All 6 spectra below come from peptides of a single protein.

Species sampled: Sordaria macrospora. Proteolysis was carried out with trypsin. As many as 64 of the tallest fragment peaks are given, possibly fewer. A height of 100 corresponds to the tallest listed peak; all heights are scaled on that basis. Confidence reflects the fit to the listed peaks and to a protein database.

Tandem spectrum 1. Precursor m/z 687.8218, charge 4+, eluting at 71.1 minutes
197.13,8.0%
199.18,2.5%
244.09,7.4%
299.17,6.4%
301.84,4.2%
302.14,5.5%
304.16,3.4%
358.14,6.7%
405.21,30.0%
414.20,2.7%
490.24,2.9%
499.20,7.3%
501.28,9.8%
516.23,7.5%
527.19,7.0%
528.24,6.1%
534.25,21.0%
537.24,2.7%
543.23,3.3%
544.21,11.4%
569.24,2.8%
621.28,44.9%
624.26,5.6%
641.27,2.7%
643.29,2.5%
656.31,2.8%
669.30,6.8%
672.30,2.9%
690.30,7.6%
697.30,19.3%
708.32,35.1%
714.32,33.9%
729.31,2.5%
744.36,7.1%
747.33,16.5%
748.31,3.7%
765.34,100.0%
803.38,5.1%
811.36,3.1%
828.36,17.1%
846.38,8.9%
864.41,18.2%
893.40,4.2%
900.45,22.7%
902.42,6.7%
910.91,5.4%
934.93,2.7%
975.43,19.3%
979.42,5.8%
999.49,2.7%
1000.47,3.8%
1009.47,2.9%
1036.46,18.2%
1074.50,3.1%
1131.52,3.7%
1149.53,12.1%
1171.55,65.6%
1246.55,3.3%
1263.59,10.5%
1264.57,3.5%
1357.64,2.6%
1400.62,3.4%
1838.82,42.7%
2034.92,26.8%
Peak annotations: {"y2 +ER": 304.16, "y3 +T": 405.21, "y4 +E": 534.25, "y5 +S": 621.28, "y6 +S": 708.32, "y7 +G": 765.34, "y8 +V": 864.41, "y9 +D": 979.42, "y10 +G": 1036.46, "y11 +L": 1149.53, "y12 +N": 1263.59, "y13 +H": 1400.62, "y16 2+ +GFS": 846.38, "y17 +F": 1838.82, "y19 +PV": 2034.92, "b3 +AVQ": 299.17, "b4 +D": 414.20, "b5 +N": 528.24, "b6 +W": 714.32, "b7 +P": 811.36, "y5-H2O 2+": 302.14, "y6-H2O": 690.30, "y7-H2O": 747.33, "y7-NH3": 748.31, "y11-H2O": 1131.52, "y12-NH3": 1246.55, "y17-H2O 2+": 910.91, "y19-NH3 2+": 1009.47, "b6-NH3": 697.30, "b8-NH3": 893.40, "internal-PV": 197.13, "internal-QD": 244.09, "internal-QDN": 358.14, "internal-QDNW": 544.21}
Ranked matches:
* AVQDNWPVFGFSHNLGDVGSSETER - 99%

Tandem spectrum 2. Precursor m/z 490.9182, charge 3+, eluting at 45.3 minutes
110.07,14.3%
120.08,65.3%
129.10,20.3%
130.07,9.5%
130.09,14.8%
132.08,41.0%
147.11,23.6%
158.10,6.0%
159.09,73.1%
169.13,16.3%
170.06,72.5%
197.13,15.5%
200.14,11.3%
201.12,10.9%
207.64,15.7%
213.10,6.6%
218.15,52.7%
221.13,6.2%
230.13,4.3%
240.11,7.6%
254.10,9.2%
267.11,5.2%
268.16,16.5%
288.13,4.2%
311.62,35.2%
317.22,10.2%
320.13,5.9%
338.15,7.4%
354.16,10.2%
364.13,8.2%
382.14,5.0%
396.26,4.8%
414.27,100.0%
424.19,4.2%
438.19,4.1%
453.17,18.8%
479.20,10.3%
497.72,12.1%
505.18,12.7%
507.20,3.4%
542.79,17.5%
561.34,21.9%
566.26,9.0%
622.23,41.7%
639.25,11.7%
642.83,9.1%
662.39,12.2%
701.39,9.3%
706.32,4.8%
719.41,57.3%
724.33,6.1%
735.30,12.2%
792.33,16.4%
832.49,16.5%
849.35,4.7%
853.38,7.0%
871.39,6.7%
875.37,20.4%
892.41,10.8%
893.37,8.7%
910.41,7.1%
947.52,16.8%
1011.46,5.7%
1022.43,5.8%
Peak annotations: {"y1 +K": 147.11, "y2 +A": 218.15, "y3 +V": 317.22, "y4 +P": 414.27, "y4 2+": 207.64, "y5 +F": 561.34, "y7 +GT": 719.41, "y8 +L": 832.49, "y9 +D": 947.52, "y10 2+ +H": 542.79, "y12 2+ +AE": 642.83, "b5": 639.25, "b5 2+": 320.13, "b8 +LGT": 910.41, "y1-H2O": 129.10, "y1-NH3": 130.09, "y2-H2O": 200.14, "y2-NH3": 201.12, "y4-H2O": 396.26, "y7-H2O": 701.39, "a2": 230.13, "internal-PV-CO": 169.13, "internal-PV": 197.13, "internal-EH": 267.11, "internal-PVA": 268.16, "internal-AEH": 338.15, "internal-EHD-H2O": 364.13, "internal-EHD": 382.14, "internal-AEHD": 453.17, "immonium F": 120.08, "immonium W": 159.09}
Ranked matches:
* WAEHDLGTFPVAK - 99%

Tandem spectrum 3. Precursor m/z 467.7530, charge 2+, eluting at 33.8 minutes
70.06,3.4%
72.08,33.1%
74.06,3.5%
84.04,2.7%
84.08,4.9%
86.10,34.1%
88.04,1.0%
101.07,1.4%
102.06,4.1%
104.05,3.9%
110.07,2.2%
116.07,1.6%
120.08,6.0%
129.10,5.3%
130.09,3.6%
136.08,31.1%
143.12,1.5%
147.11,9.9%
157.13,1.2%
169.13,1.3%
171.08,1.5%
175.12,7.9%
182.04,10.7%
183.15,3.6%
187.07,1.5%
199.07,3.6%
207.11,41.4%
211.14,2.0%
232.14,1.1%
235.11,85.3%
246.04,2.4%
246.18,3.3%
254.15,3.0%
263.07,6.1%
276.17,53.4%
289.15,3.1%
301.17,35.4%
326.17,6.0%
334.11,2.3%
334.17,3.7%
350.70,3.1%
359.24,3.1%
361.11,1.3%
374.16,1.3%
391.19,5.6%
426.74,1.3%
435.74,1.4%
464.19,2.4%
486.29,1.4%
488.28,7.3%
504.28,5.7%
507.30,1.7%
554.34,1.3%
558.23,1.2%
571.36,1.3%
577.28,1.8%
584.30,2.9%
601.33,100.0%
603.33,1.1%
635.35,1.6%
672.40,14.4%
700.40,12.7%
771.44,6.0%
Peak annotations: {"y1 +R": 175.12, "y2 +T": 276.17, "y3 +D": 391.19, "y4 +L": 504.28, "y5 +P": 601.33, "y5 2+": 301.17, "y6 +V": 700.40, "y6 2+": 350.70, "y7 +A": 771.44, "b2 +YA": 235.11, "b3 +V": 334.17, "y3-NH3": 374.16, "y5-NH3": 584.30, "a2": 207.11, "internal-PL-CO": 183.15, "internal-PL": 211.14, "internal-PLD": 326.17, "immonium P": 70.06, "immonium V": 72.08, "immonium T": 74.06, "immonium L/I": 86.10, "immonium D": 88.04, "immonium Y": 136.08}
Ranked matches:
* YAVPLDTR - 99%
Probably co-isolated: DM(ox)ALELAR, 2+, precursor 467.74. Ions: b2 263.07, b3 334.11, y3 359.24, y4 488.28, y6 672.40

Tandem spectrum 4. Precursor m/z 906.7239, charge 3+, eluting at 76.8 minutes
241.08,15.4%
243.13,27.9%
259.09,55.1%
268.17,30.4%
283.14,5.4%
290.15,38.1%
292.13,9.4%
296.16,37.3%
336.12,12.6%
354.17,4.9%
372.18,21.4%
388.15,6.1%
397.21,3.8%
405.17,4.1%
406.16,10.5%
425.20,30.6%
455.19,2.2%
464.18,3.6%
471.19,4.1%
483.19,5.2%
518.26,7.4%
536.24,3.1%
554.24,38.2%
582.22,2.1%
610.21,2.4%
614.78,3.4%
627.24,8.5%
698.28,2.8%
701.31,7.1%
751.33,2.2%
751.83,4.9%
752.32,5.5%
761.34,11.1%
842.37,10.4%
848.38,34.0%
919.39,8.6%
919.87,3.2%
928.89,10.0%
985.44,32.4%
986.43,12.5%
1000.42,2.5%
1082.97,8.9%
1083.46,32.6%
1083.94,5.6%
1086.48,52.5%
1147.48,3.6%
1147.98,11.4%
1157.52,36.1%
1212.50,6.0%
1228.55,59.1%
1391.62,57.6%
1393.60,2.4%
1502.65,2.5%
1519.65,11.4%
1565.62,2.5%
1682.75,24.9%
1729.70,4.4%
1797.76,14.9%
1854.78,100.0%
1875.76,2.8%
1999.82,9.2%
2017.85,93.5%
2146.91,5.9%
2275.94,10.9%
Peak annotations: {"y2 +DR": 290.15, "y3 +D": 405.17, "y4 +L": 518.26, "y6 +NE": 761.34, "y7 +S": 848.38, "y8 +H": 985.44, "y9 +T": 1086.48, "y10 +A": 1157.52, "y11 +A": 1228.55, "y11 2+": 614.78, "y12 +Y": 1391.62, "y14 +YQ": 1682.75, "y15 +D": 1797.76, "y16 +G": 1854.78, "y17 +Y": 2017.85, "y18 2+ +F": 1082.97, "y19 2+ +E": 1147.48, "b3 +(pyro)-QAI": 296.16, "b4 +E": 425.20, "b5 +E": 554.24, "b6 +F": 701.31, "y3-NH3": 388.15, "y13-NH3": 1502.65, "y13-NH3 2+": 751.83, "y16-NH3 2+": 919.39, "y17-H2O 2+": 1000.42, "y18-H2O": 2146.91, "y19-H2O": 2275.94, "b5-H2O": 536.24, "a3": 268.17, "a4": 397.21, "internal-EE-H2O": 241.08, "internal-IE": 243.13, "internal-EE": 259.09, "internal-YQ": 292.13, "internal-YGD": 336.12, "internal-IEE-H2O": 354.17, "internal-IEE": 372.18, "internal-EEF": 406.16, "internal-YQY": 455.19, "internal-GDYQ": 464.18, "internal-FYGD": 483.19}
Ranked matches:
* (pyro)-QAIEEFYGDYQYAATHSNELDDR - 99%

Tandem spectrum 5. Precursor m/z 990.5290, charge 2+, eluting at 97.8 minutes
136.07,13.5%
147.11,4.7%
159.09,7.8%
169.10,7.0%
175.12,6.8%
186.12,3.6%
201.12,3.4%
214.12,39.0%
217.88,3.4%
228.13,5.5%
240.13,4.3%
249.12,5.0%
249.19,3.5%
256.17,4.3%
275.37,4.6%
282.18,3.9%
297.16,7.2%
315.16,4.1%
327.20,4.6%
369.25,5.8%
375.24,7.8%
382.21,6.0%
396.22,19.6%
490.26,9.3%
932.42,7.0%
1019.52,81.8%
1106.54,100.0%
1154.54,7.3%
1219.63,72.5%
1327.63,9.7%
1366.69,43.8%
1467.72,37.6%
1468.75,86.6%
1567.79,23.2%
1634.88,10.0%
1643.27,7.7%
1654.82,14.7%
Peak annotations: {"y1 +R": 175.12, "y3 +LS": 375.24, "y4 +D": 490.26, "y9": 1019.52, "y10 +S": 1106.54, "y11 +L": 1219.63, "y12 +F": 1366.69, "y13 +T": 1467.72, "b2 +VN": 214.12, "b3 +L": 327.20, "b4-H2O": 396.22, "a2": 186.12, "internal-LS": 201.12, "internal-NL": 228.13, "internal-TF": 249.12, "internal-NLS-H2O": 297.16, "internal-NLS": 315.16}
Ranked matches:
* VNLSVTFLSPVFADDLSR - 99%

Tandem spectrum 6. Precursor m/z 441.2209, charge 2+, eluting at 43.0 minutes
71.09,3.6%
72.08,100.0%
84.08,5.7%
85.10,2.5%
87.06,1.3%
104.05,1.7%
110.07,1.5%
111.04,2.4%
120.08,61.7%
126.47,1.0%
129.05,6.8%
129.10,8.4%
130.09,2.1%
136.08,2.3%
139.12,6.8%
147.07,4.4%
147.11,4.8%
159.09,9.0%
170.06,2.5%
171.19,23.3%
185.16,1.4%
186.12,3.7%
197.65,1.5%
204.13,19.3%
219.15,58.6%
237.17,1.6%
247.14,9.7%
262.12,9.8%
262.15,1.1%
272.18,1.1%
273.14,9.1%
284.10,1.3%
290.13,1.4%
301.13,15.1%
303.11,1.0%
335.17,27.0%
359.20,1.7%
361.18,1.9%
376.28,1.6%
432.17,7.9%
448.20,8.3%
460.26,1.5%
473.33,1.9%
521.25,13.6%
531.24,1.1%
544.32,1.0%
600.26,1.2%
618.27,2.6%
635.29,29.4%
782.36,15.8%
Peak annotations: {"y1 +K": 147.11, "y2 +G": 204.13, "y3 +M": 335.17, "y4 +W": 521.25, "y5 +N": 635.29, "y6 +F": 782.36, "b2 +VF": 247.14, "b3 +N": 361.18, "y1-H2O": 129.10, "y1-NH3": 130.09, "y2-H2O": 186.12, "y5-NH3": 618.27, "a2": 219.15, "internal-FN": 262.12, "internal-NW-CO": 273.14, "internal-NW": 301.13, "internal-NWM": 432.17, "internal-FNW": 448.20, "immonium V": 72.08, "immonium K-NH3": 84.08, "immonium N": 87.06, "immonium M": 104.05, "immonium F": 120.08, "immonium W": 159.09}
Ranked matches:
* VFNWMGK - 99%

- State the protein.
  Glutaminase GtaA (SMACR_06286, A0A8S8ZZ04).

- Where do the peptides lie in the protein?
  VFNWMGK (79-85), VNLSVTFLSPVFADDLSR (114-131), AVQDNWPVFGFSHNLGDVGSSETER (247-271), QAIEEFYGDYQYAATHSNELDDR (309-331), WAEHDLGTFPVAK (422-434), YAVPLDTR (604-611).

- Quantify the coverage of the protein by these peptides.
  14% (94 of 687 residues).